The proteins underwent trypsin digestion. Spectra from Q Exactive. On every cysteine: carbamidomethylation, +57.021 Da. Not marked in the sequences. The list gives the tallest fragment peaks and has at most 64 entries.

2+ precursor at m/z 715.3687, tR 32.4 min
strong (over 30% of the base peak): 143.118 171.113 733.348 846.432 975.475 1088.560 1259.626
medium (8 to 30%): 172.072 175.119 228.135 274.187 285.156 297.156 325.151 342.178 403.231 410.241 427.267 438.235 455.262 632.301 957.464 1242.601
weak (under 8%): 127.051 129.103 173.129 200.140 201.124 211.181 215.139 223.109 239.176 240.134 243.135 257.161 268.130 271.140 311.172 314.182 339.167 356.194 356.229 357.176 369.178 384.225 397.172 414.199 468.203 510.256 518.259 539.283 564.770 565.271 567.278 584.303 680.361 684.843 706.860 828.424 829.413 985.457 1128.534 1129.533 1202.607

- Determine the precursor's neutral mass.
  That works out to 1428.723 Da: (m/z − 1.00728) × 2.

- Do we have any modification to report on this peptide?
  Nope.

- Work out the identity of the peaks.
  175.119 y1 +R, 274.187 y2 +V, 403.231 y3 +E, 518.259 y4 +D, 632.301 y5 +N, 733.348 y6 +T, 846.432 y7 +L, 975.475 y8 +E, 1088.560 y9 +L, 1202.607 y10 +N, 1259.626 y11 +G, 171.113 b2 +AV, 228.135 b3 +G, 342.178 b4 +N, 455.262 b5 +L, 584.303 b6 +E, 257.161 y2-17, 828.424 y7-18, 829.413 y7-17, 957.464 y8-18, 1242.601 y11-17, 325.151 b4-17, 438.235 b5-17, 567.278 b6-17, 680.361 b7-17, 143.118 a2, 200.140 a3, 314.182 a4, 427.267 a5, 706.860 p-17^2, 172.072 int(GN), 215.139 int(LT), 243.135 int(LE), 271.140 int(VGN), 285.156 int(GNL), 339.167 int(NLE-18), 357.176 int(NLE), 384.225 int(VGNL), 414.199 int(GNLE)

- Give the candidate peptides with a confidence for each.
  AVGNLELTNDEVR
Match probability: 99%